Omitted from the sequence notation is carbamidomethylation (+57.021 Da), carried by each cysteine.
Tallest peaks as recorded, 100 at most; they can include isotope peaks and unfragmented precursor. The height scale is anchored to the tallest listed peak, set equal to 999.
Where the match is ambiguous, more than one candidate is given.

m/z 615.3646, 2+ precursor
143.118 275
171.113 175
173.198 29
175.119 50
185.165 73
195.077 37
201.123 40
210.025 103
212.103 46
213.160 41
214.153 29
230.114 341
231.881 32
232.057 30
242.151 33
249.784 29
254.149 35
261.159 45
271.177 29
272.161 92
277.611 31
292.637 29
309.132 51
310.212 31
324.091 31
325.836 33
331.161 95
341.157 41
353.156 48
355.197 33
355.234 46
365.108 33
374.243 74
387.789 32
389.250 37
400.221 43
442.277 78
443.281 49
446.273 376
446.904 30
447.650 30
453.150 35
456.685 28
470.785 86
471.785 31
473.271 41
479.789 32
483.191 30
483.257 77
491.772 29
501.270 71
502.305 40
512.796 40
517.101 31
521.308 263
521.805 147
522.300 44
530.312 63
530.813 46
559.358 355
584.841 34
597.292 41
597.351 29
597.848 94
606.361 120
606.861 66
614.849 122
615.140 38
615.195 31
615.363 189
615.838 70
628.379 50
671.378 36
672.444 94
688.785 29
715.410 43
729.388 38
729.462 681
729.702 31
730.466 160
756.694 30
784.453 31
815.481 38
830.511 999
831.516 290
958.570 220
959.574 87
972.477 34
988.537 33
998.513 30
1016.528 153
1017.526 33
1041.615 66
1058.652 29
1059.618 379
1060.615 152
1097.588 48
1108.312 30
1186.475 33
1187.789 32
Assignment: AVTQTGLIGTLR
Match probability: 99%
Modified residues: none; Chemical formula: C53H96N16O17; Error: +0.6 ppm; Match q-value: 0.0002; Source protein: Fasciclin domain protein (cbdbA1241, A0A916NZU6); Residues: 20-31; Protein's organism: Dehalococcoides mccartyi; Observed mass: 1228.715 Da; Stretches of unproven order: A1-V2, T10-L11
Matched peaks:
  175.119 y1
  389.250 y3
  446.273 y4
  559.358 y5
  672.444 y6
  729.462 y7
  830.511 y8
  958.570 y9
  479.789 y9²⁺
  1059.618 y10
  530.312 y10²⁺
  171.113 b2
  272.161 b3
  400.221 b4
  501.270 b5
  671.378 b7
  784.453 b8
  271.177 y2-NH3
  470.785 y9-H2O²⁺
  1041.615 y10-H2O
  521.308 y10-H2O²⁺
  254.149 b3-H2O
  483.257 b5-H2O
  143.118 a2
  473.271 a5
  606.361 precursor-H2O²⁺
  615.363 precursor²⁺
  201.123 internal VT
  212.103 internal TQ-H2O
  230.114 internal TQ
  331.161 internal TQT
  521.805 y10-H2O²⁺ M+1
  530.813 y10²⁺ M+1
  606.861 precursor-H2O²⁺ M+1
  730.466 y7 M+1
  831.516 y8 M+1
  959.574 y9 M+1
  1060.615 y10 M+1

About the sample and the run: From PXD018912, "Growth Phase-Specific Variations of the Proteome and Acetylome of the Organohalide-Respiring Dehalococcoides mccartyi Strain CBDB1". The sample was sourced from Dehalococcoides mccartyi CBDB1. Urea lysis with freeze/thaw and sonication, DTT/IAA, trypsin digestion, C18 desalting; acetyl-lysine peptides enriched with PTMScan antibody beads; nanoLC C18 100 min gradient, Orbitrap Fusion or Q Exactive HF, HCD data-dependent acquisition. Sample conditions: strain: CBDB1; material: cells; medium: carbonate-buffered synthetic medium with acetate, hydrogen and 1,2,3-trichlorobenzene. Protease: trypsin.